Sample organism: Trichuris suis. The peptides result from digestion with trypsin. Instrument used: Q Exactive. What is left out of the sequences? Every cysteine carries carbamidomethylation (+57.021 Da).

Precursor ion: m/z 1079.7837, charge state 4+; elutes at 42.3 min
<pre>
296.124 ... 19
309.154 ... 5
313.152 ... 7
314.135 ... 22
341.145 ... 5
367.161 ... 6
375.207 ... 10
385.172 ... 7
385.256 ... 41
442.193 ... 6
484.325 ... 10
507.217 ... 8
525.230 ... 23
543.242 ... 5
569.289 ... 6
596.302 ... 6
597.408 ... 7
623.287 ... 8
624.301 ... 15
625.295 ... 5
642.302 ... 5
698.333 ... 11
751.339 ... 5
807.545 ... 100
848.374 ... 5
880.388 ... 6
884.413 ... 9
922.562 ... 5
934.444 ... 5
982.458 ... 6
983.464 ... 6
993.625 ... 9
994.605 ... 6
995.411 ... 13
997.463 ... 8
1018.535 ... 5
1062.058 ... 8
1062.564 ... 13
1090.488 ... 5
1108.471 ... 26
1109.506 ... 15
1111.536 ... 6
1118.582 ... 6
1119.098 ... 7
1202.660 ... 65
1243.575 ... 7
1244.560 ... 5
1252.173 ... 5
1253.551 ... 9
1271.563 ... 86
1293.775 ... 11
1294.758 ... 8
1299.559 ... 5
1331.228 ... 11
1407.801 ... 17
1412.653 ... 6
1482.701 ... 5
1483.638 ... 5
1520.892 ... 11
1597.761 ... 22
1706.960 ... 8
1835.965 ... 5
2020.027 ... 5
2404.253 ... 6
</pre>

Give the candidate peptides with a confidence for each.
KSEMFQEDLYPDTAGTVPAISAEEWLNGKDADPILVPLR - 90%

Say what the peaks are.
internal PDT-H2O (296.124) | internal PDT (314.135) | internal PDTA (385.172) | y3 (385.256) | internal PDTAG (442.193) | y4 (484.325) | internal PDTAGT (543.242) | internal PAISAE (569.289) | y5 (597.408) | b5 (623.287) | b6 (751.339) | y7 (807.545) | b15-NH3++ (848.374) | b7 (880.388) | y8 (922.562) | y9 (993.625) | b8 (995.411) | y18++ (1018.535) | y19++ (1062.058) | y19++ isotope (1062.564) | b9-H2O (1090.488) | y20++ (1118.582) | y22++ (1202.660) | a10 (1243.575) | y23++ (1252.173) | b10-H2O (1253.551) | b10 (1271.563) | y12 (1293.775) | y25++ (1331.228) | y13 (1407.801) | b12 (1483.638) | y14 (1520.892) | y15 (1706.960) | y22 (2404.253)

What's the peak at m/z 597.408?
That's y5 at m/z 597.408, in other words the last 5 residues (LVPLR), charge 1+.

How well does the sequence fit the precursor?
The mass error is -7.0 ppm, as the calculated m/z is 1079.7912.

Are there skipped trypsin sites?
After K1 and K29; 2 in total.

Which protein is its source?
Coronin (M514_12832, A0A085MYA5), residues 889 to 927 (shared; other genes: 1).